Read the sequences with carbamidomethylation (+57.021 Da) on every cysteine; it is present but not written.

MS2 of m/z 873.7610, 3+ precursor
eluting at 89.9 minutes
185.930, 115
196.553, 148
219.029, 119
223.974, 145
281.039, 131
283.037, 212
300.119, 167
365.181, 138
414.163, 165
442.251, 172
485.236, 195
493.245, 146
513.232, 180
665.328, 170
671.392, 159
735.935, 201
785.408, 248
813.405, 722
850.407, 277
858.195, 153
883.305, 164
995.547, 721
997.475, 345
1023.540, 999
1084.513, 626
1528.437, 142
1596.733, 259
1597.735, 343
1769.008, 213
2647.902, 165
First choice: NNRPTMVPIPDSNVSFGQATQMSK
Confidence in the match: 90%
Chemical formula: C110H179N33O37S2 | Theoretical neutral mass: 2618.2581 Da | Precursor mass error: +1.2 ppm | Matched intensity: 69% | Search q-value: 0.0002 | Order not fixed by the main ion series: N1-V7, P8-I9, P10-V14, G17-Q18, A19-T20, M22-K24
Assignments: 300.119 PDS internal, 365.181 y3+, 414.163 PDSN internal, 493.245 y4+, 513.232 PDSNV internal, 665.328 y6+, 785.408 a7+, 813.405 b7+, 850.407 y8+, 995.547 a9+, 997.475 y9+, 1023.540 b9+, 1084.513 y10+, 1596.733 y15+, 1597.735 y15+ M+1

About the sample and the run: Sample origin: Sparus aurata. Liver proteins extracted in urea/thiourea/CHAPS, cleaned up, SP3 digestion with Trypsin/LysC; 500 ng peptides on nanoLC (50 cm C18 EASY-Spray) coupled to Q Exactive, positive-mode DDA top-10 HCD, label-free. Proteins were proteolysed with trypsin. The mass spectrometer used for acquisition was Q Exactive.